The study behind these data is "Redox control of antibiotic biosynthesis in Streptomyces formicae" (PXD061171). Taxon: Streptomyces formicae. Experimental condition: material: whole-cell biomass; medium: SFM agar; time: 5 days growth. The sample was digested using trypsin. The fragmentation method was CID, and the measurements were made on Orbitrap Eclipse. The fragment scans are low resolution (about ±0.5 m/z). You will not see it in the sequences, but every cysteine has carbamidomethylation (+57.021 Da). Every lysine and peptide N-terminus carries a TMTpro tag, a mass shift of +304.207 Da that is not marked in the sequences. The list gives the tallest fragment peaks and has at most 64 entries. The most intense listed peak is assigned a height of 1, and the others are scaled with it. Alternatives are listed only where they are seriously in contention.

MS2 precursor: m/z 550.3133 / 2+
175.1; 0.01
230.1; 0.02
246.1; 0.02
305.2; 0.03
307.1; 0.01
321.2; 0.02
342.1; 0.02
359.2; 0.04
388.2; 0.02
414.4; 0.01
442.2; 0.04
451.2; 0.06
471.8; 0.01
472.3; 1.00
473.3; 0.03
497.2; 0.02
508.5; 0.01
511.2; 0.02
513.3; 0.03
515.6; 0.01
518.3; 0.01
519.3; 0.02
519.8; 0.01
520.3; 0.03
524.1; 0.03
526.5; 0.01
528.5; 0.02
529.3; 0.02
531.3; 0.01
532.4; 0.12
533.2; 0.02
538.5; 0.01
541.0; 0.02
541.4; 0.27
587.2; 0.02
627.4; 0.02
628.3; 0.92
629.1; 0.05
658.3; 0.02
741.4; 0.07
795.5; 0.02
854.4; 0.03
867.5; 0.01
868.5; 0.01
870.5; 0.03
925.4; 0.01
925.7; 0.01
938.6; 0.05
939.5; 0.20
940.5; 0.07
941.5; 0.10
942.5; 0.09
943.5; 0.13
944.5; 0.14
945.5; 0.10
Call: HADLPSR
Confidence in the match: 0.99
Formula: C41[13C]7H79N13[15N]2O14
Explained intensity: 60%
Bonds covered: 4 of 6
Fragment matches: 359.2 y3, 472.3 y4, 658.3 y6, 442.2 b1, 513.3 b2, 628.3 b3, 741.4 b4, 541.4 p-H2O++, 473.3 y4 M+1, 629.1 b3 M+1